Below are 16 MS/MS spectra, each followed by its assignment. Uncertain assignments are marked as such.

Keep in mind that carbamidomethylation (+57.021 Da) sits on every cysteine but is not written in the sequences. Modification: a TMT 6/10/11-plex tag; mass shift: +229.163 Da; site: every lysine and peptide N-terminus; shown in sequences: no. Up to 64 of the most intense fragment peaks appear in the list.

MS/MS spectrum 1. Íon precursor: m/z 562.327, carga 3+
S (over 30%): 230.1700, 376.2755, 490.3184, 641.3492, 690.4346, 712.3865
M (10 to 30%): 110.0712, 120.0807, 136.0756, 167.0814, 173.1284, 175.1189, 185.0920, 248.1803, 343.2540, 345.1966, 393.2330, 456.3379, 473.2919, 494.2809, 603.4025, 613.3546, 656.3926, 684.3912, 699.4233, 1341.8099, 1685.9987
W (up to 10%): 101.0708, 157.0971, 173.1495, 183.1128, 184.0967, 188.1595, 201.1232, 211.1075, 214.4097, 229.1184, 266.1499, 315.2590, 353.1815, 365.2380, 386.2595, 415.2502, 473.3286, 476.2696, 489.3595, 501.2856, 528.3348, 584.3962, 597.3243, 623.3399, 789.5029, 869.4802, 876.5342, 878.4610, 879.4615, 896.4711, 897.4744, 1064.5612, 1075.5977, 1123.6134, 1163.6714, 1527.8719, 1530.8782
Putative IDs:
  YTFAPSVSLNK: very strong, 99%
Assigned peaks: y1 (376.2755); y2 (490.3184); y3 (603.4025); y4 (690.4346); y5 (789.5029); y6 (876.5342); b1 (393.2330); b2 (494.2809); b3 (641.3492); b4 (712.3865); b6 (896.4711); y2-NH3 (473.2919); b2-H2O (476.2696); b3-H2O (623.3399); b6-H2O (878.4610); b8-H2O (1064.5612); a1 (365.2380); a3 (613.3546); a4 (684.3912); int. PS-CO (157.0971); int. PS-H2O (167.0814); int. SL-CO (173.1284); int. SL-H2O (183.1128); int. PS (185.0920); int. SL (201.1232); imm. F (120.0807); imm. Y (136.0756); intact tag (230.1700)

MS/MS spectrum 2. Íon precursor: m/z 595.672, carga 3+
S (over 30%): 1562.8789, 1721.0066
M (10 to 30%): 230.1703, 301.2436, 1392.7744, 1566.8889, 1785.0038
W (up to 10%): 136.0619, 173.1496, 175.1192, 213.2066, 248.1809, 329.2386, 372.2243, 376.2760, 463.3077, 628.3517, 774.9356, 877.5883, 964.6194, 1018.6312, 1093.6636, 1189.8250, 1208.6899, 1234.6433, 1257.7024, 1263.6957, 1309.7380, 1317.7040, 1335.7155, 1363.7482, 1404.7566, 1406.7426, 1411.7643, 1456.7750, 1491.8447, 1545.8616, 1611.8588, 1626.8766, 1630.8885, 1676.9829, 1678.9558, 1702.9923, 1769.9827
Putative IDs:
  VM(ox)TDESGKSK: strong, 90%
Assigned peaks: y1 (376.2760); y2 (463.3077); y4 (877.5883); y5 (964.6194); y6 (1093.6636); y7 (1208.6899); y8 (1309.7380); y9 (1456.7750); b1 (329.2386); y9-CH4SO (1392.7744); b4-CH4SO (628.3517); a1 (301.2436); parent (1785.0038); intact tag (230.1703)

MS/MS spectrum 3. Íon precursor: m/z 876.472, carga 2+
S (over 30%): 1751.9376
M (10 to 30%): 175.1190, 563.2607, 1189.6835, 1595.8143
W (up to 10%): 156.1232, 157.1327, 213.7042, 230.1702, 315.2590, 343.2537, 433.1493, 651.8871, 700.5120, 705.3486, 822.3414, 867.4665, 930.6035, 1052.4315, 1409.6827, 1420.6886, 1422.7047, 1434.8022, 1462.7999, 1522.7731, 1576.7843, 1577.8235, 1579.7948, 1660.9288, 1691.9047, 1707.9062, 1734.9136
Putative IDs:
  LKTEGSDLCDR: very strong, 99%
Assigned peaks: y1 (175.1190); y4 (563.2607); y7 (822.3414); y9 (1052.4315); y10 (1409.6827); y10 2+ (705.3486); b1 (343.2537); b2 (700.5120); b4 (930.6035); b7 (1189.6835); b8 2+ (651.8871); b9 (1462.7999); b10 (1577.8235); y3-NH3 (433.1493); a1 (315.2590); a9 (1434.8022); parent-H2O 2+ (867.4665); parent (1751.9376); intact tag (230.1702)

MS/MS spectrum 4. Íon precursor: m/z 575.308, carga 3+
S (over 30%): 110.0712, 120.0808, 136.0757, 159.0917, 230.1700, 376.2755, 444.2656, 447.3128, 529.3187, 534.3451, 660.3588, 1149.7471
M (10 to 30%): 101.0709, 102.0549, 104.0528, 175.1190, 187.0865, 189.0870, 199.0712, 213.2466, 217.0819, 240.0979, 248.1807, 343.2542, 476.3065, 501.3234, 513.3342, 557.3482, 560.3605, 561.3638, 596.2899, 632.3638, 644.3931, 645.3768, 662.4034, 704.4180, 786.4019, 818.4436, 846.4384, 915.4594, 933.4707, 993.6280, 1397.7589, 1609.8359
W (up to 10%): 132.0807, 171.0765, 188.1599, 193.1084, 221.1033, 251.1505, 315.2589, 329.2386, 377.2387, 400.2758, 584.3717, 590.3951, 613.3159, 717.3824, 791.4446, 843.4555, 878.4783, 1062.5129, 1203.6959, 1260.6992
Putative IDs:
  LGEMWSEQSAK: very strong, 99%
Assigned peaks: y1 (376.2755); y2 (447.3128); y3 (534.3451); y4 (662.4034); y5 (791.4446); y6 (878.4783); b1 (343.2542); b2 (400.2758); b3 (529.3187); b4 (660.3588); b5 (846.4384); b6 (933.4707); b7 (1062.5129); y4-H2O (644.3931); y4-NH3 (645.3768); b6-H2O (915.4594); a1 (315.2589); a3 (501.3234); a4 (632.3638); a5 (818.4436); int. SE-CO (189.0870); int. SE-H2O (199.0712); int. SE (217.0819); imm. Q (101.0709); imm. E (102.0549); imm. M (104.0528); imm. W (159.0917); intact tag (230.1700)

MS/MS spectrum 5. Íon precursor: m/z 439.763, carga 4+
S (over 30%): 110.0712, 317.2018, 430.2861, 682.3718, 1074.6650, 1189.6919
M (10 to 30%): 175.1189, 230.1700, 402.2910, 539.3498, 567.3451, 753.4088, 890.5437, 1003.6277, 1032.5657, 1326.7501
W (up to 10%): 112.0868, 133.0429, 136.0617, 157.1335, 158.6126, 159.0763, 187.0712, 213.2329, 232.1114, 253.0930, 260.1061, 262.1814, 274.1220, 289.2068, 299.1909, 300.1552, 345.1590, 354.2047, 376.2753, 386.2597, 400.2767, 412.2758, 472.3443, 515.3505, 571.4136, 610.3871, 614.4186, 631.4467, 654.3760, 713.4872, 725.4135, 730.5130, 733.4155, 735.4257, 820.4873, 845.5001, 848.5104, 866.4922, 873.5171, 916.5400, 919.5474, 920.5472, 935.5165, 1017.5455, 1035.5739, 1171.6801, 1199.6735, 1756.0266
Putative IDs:
  SLHDALCVVKR: very strong, 99%
Assigned peaks: y1 (175.1189); y3 (631.4467); y4 (730.5130); y5 (890.5437); y6 (1003.6277); y7 (1074.6650); y8 (1189.6919); y9 (1326.7501); b1 (317.2018); b2 (430.2861); b3 (567.3451); b4 (682.3718); b5 (753.4088); b6 (866.4922); y2-NH3 (515.3505); y3-NH3 (614.4186); y4-NH3 (713.4872); y5-NH3 (873.5171); y8-H2O (1171.6801); b2-H2O (412.2758); a1 (289.2068); a2 (402.2910); a3 (539.3498); a4 (654.3760); a5 (725.4135); parent (1756.0266); int. DA-CO (159.0763); int. DA (187.0712); int. CV-CO (232.1114); int. HD (253.0930); int. CV (260.1061); int. LC (274.1220); int. DAL (300.1552); int. ALC (345.1590); imm. H (110.0712); imm. R-NH3 (112.0868); imm. C(cam) (133.0429); intact tag (230.1700)

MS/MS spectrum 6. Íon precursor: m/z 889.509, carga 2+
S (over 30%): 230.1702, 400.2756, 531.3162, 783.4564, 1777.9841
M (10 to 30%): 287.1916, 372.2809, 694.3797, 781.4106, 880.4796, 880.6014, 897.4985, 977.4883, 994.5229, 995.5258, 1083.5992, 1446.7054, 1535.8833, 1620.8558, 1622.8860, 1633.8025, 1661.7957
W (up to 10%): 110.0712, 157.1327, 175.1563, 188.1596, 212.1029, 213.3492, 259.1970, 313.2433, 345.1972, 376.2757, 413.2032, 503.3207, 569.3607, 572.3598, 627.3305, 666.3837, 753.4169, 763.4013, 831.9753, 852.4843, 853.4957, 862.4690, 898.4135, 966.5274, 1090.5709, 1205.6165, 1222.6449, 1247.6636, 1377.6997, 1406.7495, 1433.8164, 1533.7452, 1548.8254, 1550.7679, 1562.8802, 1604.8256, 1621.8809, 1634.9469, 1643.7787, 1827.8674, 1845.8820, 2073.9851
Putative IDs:
  DFGSFDKFK: strong, 90%
Assigned peaks: y1 (376.2757); y3 (880.6014); y8 (1433.8164); b1 (345.1972); b6 (898.4135); intact tag (230.1702)

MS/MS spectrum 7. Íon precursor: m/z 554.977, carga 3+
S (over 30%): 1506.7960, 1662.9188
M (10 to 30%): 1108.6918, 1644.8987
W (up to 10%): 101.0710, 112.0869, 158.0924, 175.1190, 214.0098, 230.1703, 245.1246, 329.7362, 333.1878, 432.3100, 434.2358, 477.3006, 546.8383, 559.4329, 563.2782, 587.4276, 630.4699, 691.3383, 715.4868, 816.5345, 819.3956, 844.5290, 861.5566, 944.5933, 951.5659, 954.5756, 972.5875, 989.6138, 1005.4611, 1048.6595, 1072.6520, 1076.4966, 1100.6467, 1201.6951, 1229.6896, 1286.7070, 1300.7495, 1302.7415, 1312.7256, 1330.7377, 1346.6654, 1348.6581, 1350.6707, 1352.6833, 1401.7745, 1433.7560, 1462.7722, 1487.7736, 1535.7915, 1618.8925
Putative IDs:
  KAGEQQETASR: very strong, 99%
Assigned peaks: y1 (175.1190); y3 (333.1878); y4 (434.2358); y5 (563.2782); y6 (691.3383); y7 (819.3956); y9 (1005.4611); y10 (1076.4966); b1 (587.4276); b2 2+ (329.7362); b3 (715.4868); b4 (844.5290); b5 (972.5875); b6 (1100.6467); b7 (1229.6896); b8 (1330.7377); b9 (1401.7745); y1-NH3 (158.0924); y2-NH3 (245.1246); b5-H2O (954.5756); b8-H2O (1312.7256); a1 (559.4329); a2 (630.4699); a4 (816.5345); a5 (944.5933); a6 (1072.6520); a7 (1201.6951); a8 (1302.7415); parent (1662.9188); imm. Q (101.0710); imm. R-NH3 (112.0869); intact tag (230.1703)

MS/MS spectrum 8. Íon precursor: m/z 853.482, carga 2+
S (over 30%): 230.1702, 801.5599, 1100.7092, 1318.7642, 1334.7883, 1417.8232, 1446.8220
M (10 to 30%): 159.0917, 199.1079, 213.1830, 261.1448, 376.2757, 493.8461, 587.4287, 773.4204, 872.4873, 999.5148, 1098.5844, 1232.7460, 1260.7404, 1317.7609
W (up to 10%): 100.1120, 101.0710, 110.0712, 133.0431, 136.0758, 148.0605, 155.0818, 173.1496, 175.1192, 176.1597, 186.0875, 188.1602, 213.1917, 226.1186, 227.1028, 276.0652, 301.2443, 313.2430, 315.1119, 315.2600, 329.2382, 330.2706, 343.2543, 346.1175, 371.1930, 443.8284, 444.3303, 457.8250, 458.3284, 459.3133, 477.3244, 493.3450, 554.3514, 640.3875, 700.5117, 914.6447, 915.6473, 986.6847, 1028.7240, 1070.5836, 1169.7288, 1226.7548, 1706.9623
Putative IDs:
  KITIADCGQLE: very strong, 99%
Assigned peaks: y1 (148.0605); y2 (261.1448); b1 (587.4287); b2 (700.5117); b3 (801.5599); b4 (914.6447); b5 2+ (493.3450); b6 (1100.7092); b7 (1260.7404); b8 (1317.7609); y3-H2O (371.1930); a7 (1232.7460); int. CGQ (346.1175); imm. Q (101.0710); imm. C(cam) (133.0431); intact tag (230.1702); b5 2+ 13C (493.8461)

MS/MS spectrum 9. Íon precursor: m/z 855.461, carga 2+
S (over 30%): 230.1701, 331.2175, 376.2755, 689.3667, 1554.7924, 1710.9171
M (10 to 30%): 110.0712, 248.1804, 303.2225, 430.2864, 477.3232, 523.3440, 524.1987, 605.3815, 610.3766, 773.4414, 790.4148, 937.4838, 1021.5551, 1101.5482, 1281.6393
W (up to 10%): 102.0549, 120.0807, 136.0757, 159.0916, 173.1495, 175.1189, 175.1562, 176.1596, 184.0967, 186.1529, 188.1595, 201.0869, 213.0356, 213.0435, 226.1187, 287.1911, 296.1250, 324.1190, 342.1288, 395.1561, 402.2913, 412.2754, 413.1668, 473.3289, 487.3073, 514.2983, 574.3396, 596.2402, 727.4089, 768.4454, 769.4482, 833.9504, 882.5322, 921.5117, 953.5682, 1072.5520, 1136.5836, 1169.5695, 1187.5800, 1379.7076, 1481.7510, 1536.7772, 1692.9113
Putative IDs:
  TVGSDTFYSFK: very strong, 99%
Assigned peaks: y1 (376.2755); y2 (523.3440); y3 (610.3766); y4 (773.4414); y6 (1021.5551); y7 (1136.5836); y10 (1379.7076); b1 (331.2175); b2 (430.2864); b3 (487.3073); b4 (574.3396); b5 (689.3667); b6 (790.4148); b7 (937.4838); b9 (1187.5800); b2-H2O (412.2754); b9-H2O (1169.5695); a1 (303.2225); a2 (402.2913); imm. F (120.0807); imm. Y (136.0757); intact tag (230.1701)

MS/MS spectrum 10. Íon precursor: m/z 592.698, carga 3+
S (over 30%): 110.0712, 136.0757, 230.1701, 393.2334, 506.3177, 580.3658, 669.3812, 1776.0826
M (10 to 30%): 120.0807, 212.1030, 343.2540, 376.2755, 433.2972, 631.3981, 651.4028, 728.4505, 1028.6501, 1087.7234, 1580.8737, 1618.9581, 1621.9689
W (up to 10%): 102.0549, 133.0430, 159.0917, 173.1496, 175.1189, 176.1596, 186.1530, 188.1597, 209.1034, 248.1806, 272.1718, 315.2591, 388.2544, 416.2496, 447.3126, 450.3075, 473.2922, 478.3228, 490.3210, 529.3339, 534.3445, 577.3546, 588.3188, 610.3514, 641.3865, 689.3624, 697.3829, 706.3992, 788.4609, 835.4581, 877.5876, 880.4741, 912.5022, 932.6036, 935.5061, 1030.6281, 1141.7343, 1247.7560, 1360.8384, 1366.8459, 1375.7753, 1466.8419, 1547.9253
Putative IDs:
  WLCPLSGKK: strong, 90%
Assigned peaks: y1 (376.2755); y4 (877.5876); y6 (1087.7234); y7 (1247.7560); y8 (1360.8384); b1 (416.2496); b2 (529.3339); b3 (689.3624); a1 (388.2544); parent (1776.0826); imm. C(cam) (133.0430); imm. W (159.0917); intact tag (230.1701)

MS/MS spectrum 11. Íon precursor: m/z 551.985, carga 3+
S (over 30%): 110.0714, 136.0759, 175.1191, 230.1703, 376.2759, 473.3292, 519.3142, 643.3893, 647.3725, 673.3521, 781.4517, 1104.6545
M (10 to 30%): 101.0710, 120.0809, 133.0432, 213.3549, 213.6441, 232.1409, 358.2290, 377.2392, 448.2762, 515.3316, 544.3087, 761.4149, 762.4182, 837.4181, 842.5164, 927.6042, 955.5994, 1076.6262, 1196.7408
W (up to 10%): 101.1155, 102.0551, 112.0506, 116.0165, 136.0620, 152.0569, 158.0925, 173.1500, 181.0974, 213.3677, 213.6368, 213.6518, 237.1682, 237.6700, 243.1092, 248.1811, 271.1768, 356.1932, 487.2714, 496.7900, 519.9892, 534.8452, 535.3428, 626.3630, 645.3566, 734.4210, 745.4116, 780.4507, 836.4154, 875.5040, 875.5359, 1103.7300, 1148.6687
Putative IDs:
  FAAQNLHQNLIR: very strong, 99%
Assigned peaks: y1 (175.1191); y4 (515.3316); y5 (643.3893); y6 (780.4507); b1 (377.2392); b2 (448.2762); b3 (519.3142); b4 (647.3725); b5 (761.4149); y1-NH3 (158.0925); y2-NH3 (271.1768); y5-NH3 (626.3630); int. QNL (356.1932); imm. Q (101.0710); imm. H (110.0714); imm. F (120.0809); intact tag (230.1703)

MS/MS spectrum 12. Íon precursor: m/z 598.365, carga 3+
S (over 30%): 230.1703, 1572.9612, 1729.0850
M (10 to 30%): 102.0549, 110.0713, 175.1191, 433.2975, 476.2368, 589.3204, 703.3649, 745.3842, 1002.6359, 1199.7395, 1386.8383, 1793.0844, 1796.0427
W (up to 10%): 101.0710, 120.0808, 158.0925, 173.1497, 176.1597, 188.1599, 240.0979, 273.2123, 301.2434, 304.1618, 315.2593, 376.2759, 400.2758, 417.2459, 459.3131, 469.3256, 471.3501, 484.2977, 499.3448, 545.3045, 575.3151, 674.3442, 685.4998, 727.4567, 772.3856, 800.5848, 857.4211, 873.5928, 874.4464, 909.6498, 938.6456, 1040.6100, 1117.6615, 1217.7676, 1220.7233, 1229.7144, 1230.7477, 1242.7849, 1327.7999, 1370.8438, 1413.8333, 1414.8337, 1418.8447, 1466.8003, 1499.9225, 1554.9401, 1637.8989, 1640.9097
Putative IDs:
  IGVLDEGKM(ox)K: strong, 90%
Assigned peaks: y1 (376.2759); b2 (400.2758); b3 (499.3448); b5 (727.4567); y2-CH4SO (459.3131); y4-CH4SO (873.5928); y5-CH4SO (1002.6359); y6-CH4SO (1117.6615); y7-CH4SO (1230.7477); y9-CH4SO (1386.8383); a1 (315.2593); a3 (471.3501); parent (1793.0844); imm. E (102.0549); intact tag (230.1703)

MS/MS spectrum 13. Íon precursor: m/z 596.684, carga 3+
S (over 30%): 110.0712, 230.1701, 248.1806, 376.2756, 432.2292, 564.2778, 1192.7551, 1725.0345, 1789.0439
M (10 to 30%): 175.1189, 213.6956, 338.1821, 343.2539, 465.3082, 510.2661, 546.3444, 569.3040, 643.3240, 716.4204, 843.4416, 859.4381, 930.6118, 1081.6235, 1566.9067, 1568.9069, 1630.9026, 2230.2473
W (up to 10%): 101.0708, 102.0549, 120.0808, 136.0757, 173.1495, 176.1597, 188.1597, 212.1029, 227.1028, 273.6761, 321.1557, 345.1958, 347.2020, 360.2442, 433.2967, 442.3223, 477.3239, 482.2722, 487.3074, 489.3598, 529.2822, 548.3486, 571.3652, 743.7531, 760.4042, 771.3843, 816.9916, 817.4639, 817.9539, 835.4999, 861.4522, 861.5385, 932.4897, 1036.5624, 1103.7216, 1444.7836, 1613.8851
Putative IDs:
  QSVEADINGLRK: weak, 60%
Assigned peaks: y1 (376.2756); y6 2+ (465.3082); b6 (859.4381); imm. Q (101.0708); imm. E (102.0549); intact tag (230.1701)

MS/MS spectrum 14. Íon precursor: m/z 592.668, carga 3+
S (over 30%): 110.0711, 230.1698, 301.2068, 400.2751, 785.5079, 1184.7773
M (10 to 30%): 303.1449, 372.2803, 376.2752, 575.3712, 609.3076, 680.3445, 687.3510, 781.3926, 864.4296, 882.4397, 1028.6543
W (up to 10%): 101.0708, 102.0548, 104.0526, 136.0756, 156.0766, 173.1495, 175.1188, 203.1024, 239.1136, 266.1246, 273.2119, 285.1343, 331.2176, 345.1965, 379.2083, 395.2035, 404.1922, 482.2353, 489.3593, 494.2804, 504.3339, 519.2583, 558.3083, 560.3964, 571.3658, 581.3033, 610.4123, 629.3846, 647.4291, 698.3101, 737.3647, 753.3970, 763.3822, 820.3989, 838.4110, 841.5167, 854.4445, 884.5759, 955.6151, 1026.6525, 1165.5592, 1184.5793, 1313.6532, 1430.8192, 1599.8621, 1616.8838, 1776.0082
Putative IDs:
  EAQELSQNSAIK: strong, 90%
Assigned peaks: y1 (376.2752); y2 (489.3593); y3 (560.3964); y4 (647.4291); b3 (558.3083); b4 (687.3510); a1 (331.2176); imm. Q (101.0708); imm. E (102.0548); intact tag (230.1698)

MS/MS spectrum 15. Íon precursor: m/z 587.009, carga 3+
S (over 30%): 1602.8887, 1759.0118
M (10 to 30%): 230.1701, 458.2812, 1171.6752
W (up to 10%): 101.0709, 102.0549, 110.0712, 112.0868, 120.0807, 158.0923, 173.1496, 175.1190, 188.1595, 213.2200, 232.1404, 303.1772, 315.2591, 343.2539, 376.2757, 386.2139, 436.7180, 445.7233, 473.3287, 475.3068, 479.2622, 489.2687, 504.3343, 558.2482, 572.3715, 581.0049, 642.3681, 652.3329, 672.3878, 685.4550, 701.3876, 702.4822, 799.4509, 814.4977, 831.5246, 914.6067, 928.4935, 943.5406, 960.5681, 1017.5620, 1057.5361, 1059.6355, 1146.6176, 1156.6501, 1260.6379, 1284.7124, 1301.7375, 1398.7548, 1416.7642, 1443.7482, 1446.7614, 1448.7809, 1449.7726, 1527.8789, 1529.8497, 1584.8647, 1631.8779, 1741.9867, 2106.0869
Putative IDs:
  IDQNVEELKGR: very strong, 99%
Assigned peaks: y1 (175.1190); y2 (232.1404); y4 (702.4822); y5 (831.5246); y6 (960.5681); y7 (1059.6355); y9 (1301.7375); y10 (1416.7642); b1 (343.2539); b2 (458.2812); b5 (799.4509); b6 (928.4935); b7 (1057.5361); b9 (1527.8789); y1-NH3 (158.0923); y3-NH3 (572.3715); y4-NH3 (685.4550); y5-NH3 (814.4977); y6-NH3 (943.5406); y8-NH3 (1156.6501); y9-NH3 (1284.7124); y9-H2O 2+ (642.3681); y10-H2O (1398.7548); a1 (315.2591); parent-H2O 3+ (581.0049); parent (1759.0118); imm. Q (101.0709); imm. E (102.0549); imm. R-NH3 (112.0868); intact tag (230.1701)

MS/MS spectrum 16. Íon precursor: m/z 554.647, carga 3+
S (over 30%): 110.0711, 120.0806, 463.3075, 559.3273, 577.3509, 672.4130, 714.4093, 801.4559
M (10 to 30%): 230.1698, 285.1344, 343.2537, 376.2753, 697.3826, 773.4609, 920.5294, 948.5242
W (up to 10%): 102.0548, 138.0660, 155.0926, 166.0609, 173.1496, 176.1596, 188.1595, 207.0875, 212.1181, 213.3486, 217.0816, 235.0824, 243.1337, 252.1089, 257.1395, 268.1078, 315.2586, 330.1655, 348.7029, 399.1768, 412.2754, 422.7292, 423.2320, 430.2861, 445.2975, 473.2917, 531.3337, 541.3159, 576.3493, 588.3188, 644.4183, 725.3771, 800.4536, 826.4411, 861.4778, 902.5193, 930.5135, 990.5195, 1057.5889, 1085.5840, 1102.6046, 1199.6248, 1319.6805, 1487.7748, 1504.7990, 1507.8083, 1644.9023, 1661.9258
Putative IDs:
  LSELEFHNSK: very strong, 99%
Assigned peaks: y1 (376.2753); y2 (463.3075); y3 (577.3509); y4 (714.4093); y5 (861.4778); y6 (990.5195); y9 (1319.6805); b1 (343.2537); b2 (430.2861); b3 (559.3273); b4 (672.4130); b5 (801.4559); b6 (948.5242); b7 (1085.5840); b8 (1199.6248); y2-H2O (445.2975); y4-NH3 (697.3826); y4-H2O 2+ (348.7029); y5-NH3 2+ (422.7292); b2-H2O (412.2754); b3-H2O (541.3159); b6-H2O (930.5135); a1 (315.2586); a3 (531.3337); a4 (644.4183); a5 (773.4609); a6 (920.5294); a7 (1057.5889); parent (1661.9258); int. SE (217.0816); int. EL (243.1337); int. HN (252.1089); int. FH-CO (257.1395); int. FH (285.1344); int. SEL (330.1655); int. FHN (399.1768); imm. E (102.0548); imm. H (110.0711); imm. F (120.0806); intact tag (230.1698); y5-NH3 2+ 13C (423.2320)

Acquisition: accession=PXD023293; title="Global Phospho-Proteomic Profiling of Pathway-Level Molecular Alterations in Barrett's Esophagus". The sample under study is from Homo sapiens. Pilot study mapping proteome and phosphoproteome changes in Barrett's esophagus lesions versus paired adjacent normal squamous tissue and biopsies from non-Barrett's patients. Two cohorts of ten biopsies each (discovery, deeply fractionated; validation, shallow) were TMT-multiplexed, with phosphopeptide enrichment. The proteins underwent trypsin digestion. These spectra were measured on Q Exactive HF-X. Fragments with a clear isotope pattern were recalculated as singly charged ions.